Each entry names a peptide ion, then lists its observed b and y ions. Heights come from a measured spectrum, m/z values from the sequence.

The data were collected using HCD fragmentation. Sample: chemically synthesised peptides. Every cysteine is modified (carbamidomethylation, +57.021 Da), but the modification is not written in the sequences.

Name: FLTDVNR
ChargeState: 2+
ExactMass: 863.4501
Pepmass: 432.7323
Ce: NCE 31
mz: [175.119, 261.160, 289.162, 388.230, 503.257, 604.305, 717.389]
i: [90, 70, 30, 360, 170, 1000, 190]
annotation: ["y1+", "b2+", "y2+", "y3+", "y4+", "y5+", "y6+"]

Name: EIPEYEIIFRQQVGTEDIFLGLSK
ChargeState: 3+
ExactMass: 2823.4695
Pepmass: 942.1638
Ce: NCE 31
mz: [147.113, 234.145, 243.134, 347.229, 404.250, 517.334, 632.293, 664.403, 777.487, 823.433, 845.960, 892.514, 919.494, 976.036, 1021.556, 1032.578, 1097.099, 1122.604, 1178.631, 1179.626, 1243.152, 1278.694, 1291.679]
i: [300, 570, 200, 140, 800, 400, 430, 310, 220, 80, 440, 210, 530, 630, 140, 640, 400, 90, 960, 1000, 390, 160, 540]
annotation: ["y1+", "y2+", "b2+", "y3+", "y4+", "y5+", "b5+", "y6+", "y7+", "b13++", "y15++", "y8+", "y16++", "y17++", "y9+", "y18++", "y19++", "y10+", "y20++", "y11+", "y21++", "y12+", "y22++"]

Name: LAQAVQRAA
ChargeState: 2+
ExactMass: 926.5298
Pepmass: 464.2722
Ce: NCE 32
mz: [161.092, 185.128, 272.664, 313.187, 317.193, 372.212, 384.224, 407.730, 445.252, 544.320, 615.357, 743.416, 814.453]
i: [80, 310, 90, 230, 180, 60, 110, 30, 470, 570, 1000, 580, 360]
annotation: ["y2+", "b2+", "y5++", "b3+", "y3+", "y7++", "b4+", "y8++", "y4+", "y5+", "y6+", "y7+", "y8+"]